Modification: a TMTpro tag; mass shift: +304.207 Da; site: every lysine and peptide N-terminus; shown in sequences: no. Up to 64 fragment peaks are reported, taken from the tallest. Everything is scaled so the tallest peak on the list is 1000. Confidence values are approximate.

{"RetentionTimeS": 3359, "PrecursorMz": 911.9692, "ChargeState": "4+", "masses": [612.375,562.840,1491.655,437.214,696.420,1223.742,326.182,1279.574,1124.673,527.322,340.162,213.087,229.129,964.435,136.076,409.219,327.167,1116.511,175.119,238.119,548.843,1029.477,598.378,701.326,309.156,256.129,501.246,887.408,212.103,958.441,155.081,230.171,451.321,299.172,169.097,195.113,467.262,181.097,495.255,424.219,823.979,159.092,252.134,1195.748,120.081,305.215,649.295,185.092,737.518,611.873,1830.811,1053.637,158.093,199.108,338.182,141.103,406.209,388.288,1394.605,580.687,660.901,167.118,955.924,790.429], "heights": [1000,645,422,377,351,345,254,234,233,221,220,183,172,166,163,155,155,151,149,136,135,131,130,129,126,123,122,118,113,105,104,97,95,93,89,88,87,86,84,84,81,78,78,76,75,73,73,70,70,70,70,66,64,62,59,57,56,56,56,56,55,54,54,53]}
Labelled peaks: Imm-Y at 136.076 | int PA-CO at 141.103 | int PG at 155.081 | y1-NH3 at 158.093 | Imm-W at 159.092 | int PP-CO at 167.118 | int PA at 169.097 | y1 at 175.119 | int PT-H2O at 181.097 | int PD-CO at 185.092 | int PP at 195.113 | int PT at 199.108 | int PGG at 212.103 | int PD at 213.087 | int PTG-H2O at 238.119 | int PPG at 252.134 | int PTG at 256.129 | int QAV at 299.172 | intact tag at 305.215 | int PPGG at 309.156 | int APTG at 327.167 | y2 at 338.182 | int PGGQ at 340.162 | int PAPTG at 424.219 | int PPGGQ at 437.214 | int PAPTGA at 495.255 | y3 at 501.246 | b4++ at 527.322 | b5++ at 562.840 | b6++ at 612.375 | b7++ at 660.901 | b8++ at 696.420 | y5 at 701.326 | b1 at 737.518 | b11++ at 823.979 | y6 at 887.408 | y17-NH3++ at 955.924 | y7 at 958.441 | y17++ at 964.435 | y8 at 1029.477 | b4 at 1053.637 | y9 at 1116.511 | b5 at 1124.673 | a6 at 1195.748 | b6 at 1223.742 | y10 at 1279.574 | y11 at 1394.605 | y12 at 1491.655 | y16 at 1830.811
Best match: KMGQAVPAPTGAPPGGQPDYSAAWAEYYR, 99%
Molecular formula: C153[13C]14H248N38[15N]4O47S | Theoretical neutral mass: 3643.8379 Da | Precursor mass error: +2.7 ppm | Bond coverage: 20 of 28 | Protein: Far upstream element-binding protein 1 (FUBP1, Q96AE4) | Neutral mass: 3643.848 Da

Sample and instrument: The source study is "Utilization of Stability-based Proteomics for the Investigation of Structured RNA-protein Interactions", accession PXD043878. The biological source of the sample is Homo sapiens. Proteins were subjected to digestion with trypsin. Spectra were acquired by HCD fragmentation; the instrument was Orbitrap Exploris 480.